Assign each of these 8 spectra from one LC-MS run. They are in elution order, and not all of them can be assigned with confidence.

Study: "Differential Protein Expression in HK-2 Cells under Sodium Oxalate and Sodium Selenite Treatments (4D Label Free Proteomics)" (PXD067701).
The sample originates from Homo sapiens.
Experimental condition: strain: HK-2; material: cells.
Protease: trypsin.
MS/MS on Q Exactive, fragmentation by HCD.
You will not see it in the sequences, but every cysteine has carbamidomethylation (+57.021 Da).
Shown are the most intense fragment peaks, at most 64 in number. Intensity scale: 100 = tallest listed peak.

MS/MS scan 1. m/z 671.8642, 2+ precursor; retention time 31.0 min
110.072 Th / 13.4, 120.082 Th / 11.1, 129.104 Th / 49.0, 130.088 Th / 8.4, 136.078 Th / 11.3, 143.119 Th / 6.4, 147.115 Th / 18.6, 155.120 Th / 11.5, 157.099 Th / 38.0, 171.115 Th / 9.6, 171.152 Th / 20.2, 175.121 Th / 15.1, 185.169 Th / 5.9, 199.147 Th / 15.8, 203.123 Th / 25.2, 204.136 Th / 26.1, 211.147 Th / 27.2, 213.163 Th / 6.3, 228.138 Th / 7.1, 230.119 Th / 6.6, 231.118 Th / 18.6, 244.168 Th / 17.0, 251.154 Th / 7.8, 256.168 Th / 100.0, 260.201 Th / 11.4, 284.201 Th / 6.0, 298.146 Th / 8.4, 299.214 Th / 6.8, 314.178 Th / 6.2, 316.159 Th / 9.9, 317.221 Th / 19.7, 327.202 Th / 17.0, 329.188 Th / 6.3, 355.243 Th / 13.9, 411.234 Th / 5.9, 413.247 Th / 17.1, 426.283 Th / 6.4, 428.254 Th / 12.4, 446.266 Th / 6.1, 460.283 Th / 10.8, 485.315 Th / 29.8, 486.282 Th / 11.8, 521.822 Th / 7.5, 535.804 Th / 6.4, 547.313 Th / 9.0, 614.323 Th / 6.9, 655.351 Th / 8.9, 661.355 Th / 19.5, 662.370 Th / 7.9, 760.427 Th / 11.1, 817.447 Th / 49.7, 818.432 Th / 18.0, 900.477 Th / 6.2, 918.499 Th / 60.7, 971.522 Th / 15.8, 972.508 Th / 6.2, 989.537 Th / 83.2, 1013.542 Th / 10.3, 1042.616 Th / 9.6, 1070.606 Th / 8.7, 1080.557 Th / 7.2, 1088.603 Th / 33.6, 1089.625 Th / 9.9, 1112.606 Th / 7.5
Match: VMVDANEVPIQK - 70%
Precursor neutral mass: 1341.714 Da
Fragment annotation: 129.10 = y1-18; 130.09 = y1-17; 147.12 = y1; 203.12 = a2; 231.12 = b2; 485.32 = y4; 1013.54 = y9; 1112.61 = y10

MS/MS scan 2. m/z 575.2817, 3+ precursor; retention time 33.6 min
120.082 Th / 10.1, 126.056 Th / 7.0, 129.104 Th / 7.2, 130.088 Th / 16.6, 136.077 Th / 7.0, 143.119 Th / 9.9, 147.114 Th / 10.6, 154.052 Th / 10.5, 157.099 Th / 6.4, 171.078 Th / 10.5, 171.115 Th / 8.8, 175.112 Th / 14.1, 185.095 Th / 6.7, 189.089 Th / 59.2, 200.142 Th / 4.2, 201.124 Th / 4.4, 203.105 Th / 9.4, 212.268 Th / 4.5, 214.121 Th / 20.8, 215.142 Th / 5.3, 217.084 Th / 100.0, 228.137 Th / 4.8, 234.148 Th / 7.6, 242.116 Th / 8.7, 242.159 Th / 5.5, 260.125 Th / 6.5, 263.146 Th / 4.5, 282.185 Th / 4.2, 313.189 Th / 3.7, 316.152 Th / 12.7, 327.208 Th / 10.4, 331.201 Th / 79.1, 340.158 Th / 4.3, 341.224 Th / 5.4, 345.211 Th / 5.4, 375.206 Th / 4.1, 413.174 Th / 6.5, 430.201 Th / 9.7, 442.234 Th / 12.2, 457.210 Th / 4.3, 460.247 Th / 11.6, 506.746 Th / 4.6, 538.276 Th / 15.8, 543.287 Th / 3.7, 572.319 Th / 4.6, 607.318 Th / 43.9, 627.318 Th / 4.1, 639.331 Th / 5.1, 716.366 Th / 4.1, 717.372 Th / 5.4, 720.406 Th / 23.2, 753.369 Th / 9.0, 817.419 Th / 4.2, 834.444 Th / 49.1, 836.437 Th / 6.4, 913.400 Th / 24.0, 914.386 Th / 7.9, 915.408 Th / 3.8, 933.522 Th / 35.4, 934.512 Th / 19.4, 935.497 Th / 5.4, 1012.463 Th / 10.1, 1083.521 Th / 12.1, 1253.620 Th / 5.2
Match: unidentified
Precursor neutral mass: 1722.823 Da

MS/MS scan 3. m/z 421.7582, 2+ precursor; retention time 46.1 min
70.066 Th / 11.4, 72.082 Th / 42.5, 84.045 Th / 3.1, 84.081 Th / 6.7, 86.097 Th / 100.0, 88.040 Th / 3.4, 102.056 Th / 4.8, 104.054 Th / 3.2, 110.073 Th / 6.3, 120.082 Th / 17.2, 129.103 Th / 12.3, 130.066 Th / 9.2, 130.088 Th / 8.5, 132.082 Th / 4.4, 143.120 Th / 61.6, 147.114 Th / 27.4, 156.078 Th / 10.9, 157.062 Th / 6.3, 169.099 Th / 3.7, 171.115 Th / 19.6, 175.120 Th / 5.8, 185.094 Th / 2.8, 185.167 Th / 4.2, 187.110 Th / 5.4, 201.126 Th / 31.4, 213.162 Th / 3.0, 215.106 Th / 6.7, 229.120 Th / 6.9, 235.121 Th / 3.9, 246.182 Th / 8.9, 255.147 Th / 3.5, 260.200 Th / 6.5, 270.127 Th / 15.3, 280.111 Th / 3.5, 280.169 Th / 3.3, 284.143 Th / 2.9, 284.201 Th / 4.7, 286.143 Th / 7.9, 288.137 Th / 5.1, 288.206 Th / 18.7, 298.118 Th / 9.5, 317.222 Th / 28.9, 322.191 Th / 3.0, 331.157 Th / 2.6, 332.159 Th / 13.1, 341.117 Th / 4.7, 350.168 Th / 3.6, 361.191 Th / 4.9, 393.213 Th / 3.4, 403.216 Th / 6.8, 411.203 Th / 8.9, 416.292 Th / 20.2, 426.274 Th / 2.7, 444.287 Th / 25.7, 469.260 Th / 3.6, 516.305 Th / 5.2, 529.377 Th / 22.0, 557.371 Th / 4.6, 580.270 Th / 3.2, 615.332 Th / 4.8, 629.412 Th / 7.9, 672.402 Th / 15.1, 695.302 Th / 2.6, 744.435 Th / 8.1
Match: GLDIPSIK - 80%
Precursor neutral mass: 841.502 Da
Fragment annotation: 70.07 = Imm-P; 84.08 = Imm-K-17; 86.10 = Imm-L/I; 88.04 = Imm-D; 129.10 = y1-18; 130.09 = y1-17; 143.12 = a2; 147.11 = y1; 171.12 = b2; 260.20 = y2; 286.14 = b3; 426.27 = y4-18; 444.29 = y4; 557.37 = y5; 672.40 = y6

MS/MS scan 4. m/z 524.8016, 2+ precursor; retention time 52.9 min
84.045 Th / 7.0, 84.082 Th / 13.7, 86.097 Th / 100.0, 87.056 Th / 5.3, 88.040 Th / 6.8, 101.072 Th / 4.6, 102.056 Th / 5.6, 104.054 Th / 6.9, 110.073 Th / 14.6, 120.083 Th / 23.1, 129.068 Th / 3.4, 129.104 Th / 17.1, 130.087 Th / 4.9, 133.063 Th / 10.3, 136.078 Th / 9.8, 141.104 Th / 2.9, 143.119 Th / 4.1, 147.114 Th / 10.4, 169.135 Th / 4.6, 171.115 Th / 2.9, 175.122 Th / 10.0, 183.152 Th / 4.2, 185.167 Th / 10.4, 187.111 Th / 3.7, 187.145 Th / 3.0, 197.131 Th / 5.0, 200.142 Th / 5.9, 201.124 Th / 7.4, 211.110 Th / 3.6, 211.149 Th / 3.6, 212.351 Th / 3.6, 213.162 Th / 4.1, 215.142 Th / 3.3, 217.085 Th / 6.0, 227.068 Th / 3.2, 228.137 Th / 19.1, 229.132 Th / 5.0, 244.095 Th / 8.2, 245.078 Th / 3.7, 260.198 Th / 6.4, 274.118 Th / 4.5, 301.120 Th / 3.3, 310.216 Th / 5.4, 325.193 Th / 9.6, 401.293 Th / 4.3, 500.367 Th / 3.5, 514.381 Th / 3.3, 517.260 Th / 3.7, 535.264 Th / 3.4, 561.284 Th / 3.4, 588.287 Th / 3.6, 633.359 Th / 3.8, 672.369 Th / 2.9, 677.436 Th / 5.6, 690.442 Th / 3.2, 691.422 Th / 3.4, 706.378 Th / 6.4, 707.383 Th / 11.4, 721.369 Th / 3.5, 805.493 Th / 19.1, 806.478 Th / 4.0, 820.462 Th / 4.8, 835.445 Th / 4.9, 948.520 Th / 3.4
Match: DQGAYLILR - 80%
Precursor neutral mass: 1047.589 Da
Fragment annotation: 84.05 = Imm-Q-17; 86.10 = Imm-L/I; 88.04 = a1; 101.07 = Imm-Q; 136.08 = Imm-Y; 175.12 = y1; 227.07 = b2-17; 244.10 = b2; 301.12 = b3; 401.29 = y3; 514.38 = y4; 677.44 = y5; 805.49 = y7

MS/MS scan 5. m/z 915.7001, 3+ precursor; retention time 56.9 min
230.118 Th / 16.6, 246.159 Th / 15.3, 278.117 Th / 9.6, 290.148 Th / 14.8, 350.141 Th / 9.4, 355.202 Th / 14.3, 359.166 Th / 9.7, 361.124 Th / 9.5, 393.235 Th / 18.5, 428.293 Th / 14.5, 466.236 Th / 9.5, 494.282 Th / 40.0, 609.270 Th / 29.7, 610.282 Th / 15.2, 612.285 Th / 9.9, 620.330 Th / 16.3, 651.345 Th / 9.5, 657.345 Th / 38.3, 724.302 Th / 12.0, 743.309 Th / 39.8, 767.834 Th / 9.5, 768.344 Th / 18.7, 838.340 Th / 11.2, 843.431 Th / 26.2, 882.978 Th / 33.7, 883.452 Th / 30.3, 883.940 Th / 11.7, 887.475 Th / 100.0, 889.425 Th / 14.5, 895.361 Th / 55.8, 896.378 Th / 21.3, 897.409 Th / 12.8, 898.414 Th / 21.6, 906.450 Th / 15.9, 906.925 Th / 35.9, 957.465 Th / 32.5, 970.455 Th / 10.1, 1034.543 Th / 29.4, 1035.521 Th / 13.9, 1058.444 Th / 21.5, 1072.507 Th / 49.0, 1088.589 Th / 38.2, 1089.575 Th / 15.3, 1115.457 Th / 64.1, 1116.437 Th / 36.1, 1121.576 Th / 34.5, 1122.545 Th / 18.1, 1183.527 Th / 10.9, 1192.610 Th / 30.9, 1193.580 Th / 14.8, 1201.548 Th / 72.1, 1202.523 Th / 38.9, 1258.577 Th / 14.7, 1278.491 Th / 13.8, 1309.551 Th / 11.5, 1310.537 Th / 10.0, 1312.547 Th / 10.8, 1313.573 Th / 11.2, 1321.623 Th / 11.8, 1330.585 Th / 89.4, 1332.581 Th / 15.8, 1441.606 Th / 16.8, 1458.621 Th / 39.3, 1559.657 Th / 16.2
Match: GSYGGFDDYGGYNNYGYGNDGFDDR - 90%
Monoisotopic mass: 2744.0324 Da
Share of listed intensity explained: 14%
Species: Homo sapiens
Precursor neutral mass: 2744.078 Da
Order not fixed by the main ion series: G1-N14, G21-D23, D24-R25
Fragment annotation: 290.15 = y2; 609.27 = y5; 724.30 = y6; 838.34 = y7; 895.36 = y8; 1058.44 = y9; 1115.46 = y10; 1278.49 = y11

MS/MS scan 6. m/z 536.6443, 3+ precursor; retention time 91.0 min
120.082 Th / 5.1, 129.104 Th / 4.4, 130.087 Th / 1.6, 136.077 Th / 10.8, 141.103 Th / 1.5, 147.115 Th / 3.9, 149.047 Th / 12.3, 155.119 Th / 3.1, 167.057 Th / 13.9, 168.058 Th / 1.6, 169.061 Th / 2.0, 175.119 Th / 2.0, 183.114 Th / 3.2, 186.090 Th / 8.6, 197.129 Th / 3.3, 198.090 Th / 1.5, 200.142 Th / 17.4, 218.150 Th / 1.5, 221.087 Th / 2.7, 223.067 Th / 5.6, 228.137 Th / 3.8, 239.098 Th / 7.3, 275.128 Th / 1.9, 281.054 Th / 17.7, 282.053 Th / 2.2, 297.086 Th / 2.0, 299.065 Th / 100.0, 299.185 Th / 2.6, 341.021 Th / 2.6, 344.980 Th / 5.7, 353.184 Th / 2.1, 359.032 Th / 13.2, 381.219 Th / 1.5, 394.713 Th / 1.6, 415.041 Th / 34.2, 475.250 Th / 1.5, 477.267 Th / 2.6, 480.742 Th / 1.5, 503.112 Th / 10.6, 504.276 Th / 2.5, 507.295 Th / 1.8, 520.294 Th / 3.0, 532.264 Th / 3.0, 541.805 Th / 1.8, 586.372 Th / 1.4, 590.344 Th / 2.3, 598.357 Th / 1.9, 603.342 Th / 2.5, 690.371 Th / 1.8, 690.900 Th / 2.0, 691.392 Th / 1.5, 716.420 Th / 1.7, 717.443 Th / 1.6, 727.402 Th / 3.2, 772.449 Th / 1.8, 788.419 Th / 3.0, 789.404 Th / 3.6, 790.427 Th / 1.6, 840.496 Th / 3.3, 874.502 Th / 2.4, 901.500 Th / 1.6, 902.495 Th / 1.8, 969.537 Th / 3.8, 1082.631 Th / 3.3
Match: QQRLNQLEKPPEK - 55%
Precursor neutral mass: 1606.911 Da
Fragment annotation: 129.10 = y1-18; 130.09 = y1-17; 147.12 = y1; 541.81 = y9^2; 598.36 = y5; 727.40 = y6; 840.50 = y7
Apparently also in the isolation window: HHISIAEIYETELVDIEK, 4+, precursor 535.54. Ions: 275.13 = b2; 475.25 = b4; 504.28 = y4; 603.34 = y5; 788.42 = b7; 901.50 = b8

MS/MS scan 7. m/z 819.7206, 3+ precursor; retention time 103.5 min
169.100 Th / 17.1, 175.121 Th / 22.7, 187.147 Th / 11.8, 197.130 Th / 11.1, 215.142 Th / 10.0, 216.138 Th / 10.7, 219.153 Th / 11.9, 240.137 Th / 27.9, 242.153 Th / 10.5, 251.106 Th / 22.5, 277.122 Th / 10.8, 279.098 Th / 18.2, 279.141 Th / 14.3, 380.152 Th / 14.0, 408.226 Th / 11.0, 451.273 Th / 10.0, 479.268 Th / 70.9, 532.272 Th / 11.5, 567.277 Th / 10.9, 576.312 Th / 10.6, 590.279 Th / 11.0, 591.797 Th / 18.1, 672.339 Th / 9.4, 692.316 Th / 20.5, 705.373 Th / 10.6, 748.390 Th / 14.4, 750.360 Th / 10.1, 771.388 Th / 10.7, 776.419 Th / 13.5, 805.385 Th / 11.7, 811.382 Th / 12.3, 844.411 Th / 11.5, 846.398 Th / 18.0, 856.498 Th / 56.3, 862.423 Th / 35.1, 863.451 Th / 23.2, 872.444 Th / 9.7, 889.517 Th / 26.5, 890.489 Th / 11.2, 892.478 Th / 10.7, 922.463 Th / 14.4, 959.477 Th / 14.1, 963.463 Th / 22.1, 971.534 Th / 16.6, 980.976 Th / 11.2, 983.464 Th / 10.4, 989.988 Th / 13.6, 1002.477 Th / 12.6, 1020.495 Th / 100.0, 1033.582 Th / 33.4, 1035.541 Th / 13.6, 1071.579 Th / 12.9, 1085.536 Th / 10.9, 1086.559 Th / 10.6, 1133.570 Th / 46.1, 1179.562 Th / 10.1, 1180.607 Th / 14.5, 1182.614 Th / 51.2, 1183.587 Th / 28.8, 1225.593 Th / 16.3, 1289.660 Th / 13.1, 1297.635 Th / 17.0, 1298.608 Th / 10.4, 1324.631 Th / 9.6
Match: no confident match
Precursor neutral mass: 2456.140 Da

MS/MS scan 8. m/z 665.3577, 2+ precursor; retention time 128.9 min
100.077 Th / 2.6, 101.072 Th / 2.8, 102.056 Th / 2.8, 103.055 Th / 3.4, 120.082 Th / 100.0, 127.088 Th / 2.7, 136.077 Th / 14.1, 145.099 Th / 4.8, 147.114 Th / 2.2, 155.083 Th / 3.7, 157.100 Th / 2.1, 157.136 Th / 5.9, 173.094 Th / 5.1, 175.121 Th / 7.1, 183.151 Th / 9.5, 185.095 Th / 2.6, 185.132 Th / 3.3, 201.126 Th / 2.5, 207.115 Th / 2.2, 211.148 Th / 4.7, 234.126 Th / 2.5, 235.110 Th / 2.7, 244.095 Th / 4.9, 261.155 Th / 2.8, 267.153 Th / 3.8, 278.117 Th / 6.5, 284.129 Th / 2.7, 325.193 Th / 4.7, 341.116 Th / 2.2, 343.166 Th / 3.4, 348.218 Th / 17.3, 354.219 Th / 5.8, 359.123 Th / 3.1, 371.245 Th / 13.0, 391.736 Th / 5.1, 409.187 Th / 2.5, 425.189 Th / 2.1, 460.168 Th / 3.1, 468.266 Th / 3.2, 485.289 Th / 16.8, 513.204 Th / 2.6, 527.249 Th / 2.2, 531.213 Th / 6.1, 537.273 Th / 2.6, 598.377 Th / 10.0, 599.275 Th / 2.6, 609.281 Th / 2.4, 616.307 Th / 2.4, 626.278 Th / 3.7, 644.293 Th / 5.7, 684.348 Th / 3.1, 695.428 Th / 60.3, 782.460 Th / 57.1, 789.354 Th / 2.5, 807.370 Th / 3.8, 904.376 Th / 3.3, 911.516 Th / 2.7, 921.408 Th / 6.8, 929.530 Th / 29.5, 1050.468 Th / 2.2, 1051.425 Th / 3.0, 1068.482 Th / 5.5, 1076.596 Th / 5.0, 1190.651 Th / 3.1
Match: none found
Precursor neutral mass: 1328.701 Da